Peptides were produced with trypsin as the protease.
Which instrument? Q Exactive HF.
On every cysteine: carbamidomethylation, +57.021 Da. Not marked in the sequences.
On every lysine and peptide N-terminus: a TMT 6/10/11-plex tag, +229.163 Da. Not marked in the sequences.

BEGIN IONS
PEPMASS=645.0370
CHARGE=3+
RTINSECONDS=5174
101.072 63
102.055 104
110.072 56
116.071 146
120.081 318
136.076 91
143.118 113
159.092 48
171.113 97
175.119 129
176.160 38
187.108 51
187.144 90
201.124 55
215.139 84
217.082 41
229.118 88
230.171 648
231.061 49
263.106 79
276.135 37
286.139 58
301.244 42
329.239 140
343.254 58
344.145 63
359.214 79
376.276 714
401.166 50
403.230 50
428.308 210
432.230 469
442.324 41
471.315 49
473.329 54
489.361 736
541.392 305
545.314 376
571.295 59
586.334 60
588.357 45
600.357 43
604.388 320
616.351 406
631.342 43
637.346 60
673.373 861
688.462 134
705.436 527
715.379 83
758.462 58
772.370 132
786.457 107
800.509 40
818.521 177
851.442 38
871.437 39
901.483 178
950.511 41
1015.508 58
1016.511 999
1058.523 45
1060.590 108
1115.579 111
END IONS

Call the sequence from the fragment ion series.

Charge 3+ and m/z 645.0370 put the neutral mass of the precursor at 1932.089 Da.

Take water plus a proton (19.018) as the start and read the y series from the C-terminus:
y1 376.276: +357.258 = K(+229.16)
y2 489.361: +113.085 = L/I
y3 604.388: +115.027 = D
y4 705.436: +101.048 = T
y5 818.521: +113.085 = L/I
The last y ion falls 1114.58 short of MH+, which corresponds to an unassigned stretch

We read the b series from the N-terminus, starting from a proton (1.007):
b2 432.230: +431.223 = a gap that may be A + M, or D + S, after taking off the terminal +229.16 (this step gives no order)
b3 545.314: +113.084 = L/I
b4 616.351: +71.037 = A
b5 673.373: +57.022 = G
b6 786.457: +113.084 = L/I
b7 901.483: +115.026 = D
b8 1016.511: +115.028 = D
b9 1115.579: +99.068 = V

What the steps support is {431.223}LAGLDDVLTDLK; they leave the rest open. I and L are not distinguished.

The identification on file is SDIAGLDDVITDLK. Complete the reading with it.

(+229.16)-SD accounts for the 431.223 gap (calc. 431.222).
Total: 1932.082 Da calculated, 1932.089 Da from the precursor.

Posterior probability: 99%
Fragment assignments: 143.12 is internal-GL-CO | 171.11 is internal-GL | 187.14 is internal-IT-CO | 201.12 is internal-DI-CO | 215.14 is internal-IT | 217.08 is internal-TD | 229.12 is internal-DI | 230.17 is whole tag | 231.06 is internal-DD | 286.14 is internal-GLD | 344.15 is internal-LDD | 376.28 is y1 | 401.17 is internal-GLDD | 432.23 is b2 | 489.36 is y2 | 545.31 is b3 | 588.36 is a4 | 604.39 is y3 | 616.35 is b4 | 673.37 is b5 | 705.44 is y4 | 758.46 is a6 | 786.46 is b6 | 800.51 is y5-H2O | 818.52 is y5 | 901.48 is b7 | 1016.51 is b8 | 1115.58 is b9